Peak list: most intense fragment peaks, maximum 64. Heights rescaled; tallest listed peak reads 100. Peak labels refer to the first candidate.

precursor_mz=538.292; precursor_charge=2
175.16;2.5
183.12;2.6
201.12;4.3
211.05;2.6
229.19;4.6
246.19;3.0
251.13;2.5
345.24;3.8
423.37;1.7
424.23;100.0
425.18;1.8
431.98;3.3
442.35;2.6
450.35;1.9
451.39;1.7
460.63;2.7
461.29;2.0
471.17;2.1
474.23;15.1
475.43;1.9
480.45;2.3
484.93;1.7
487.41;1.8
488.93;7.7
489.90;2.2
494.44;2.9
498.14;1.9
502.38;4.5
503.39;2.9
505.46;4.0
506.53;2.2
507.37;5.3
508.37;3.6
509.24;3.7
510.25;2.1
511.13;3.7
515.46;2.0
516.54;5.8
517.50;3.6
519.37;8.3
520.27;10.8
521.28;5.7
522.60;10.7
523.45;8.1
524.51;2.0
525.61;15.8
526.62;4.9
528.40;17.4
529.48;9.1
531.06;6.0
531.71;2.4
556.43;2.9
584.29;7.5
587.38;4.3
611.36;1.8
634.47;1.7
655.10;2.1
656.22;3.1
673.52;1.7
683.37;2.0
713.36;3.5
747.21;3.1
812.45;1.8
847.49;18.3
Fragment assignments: y1 (175.16) | a2 (201.12) | b2-H2O (211.05) | y2 (246.19) | y3 (345.24) | y7^2+ (424.23) | b4-H2O (471.17) | y4 (474.23) | b5-H2O (584.29) | y5 (587.38) | b6-H2O (713.36) | b7-H2O (812.45) | y7 (847.49)
Ranking:
* EVPYIEVAR: 99%
Mods: none
Formula: C49H78N12O15
Monoisotopic mass: 1074.5710 Da
Intensity explained: 44%
Backbone bonds with an ion: 6 of 8
Protein's organism: Trypanosoma brucei

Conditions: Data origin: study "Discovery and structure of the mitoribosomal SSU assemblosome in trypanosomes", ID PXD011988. The sample comes from Trypanosoma brucei brucei TREU927. Recorded for this sample: strain: TREU927; material: affinity-purified mitoribosomal small subunit assembly intermediate. Protease for the digest: trypsin. Instrument | LTQ Orbitrap Elite. Fragment masses are of low resolution, good to about 0.5 m/z.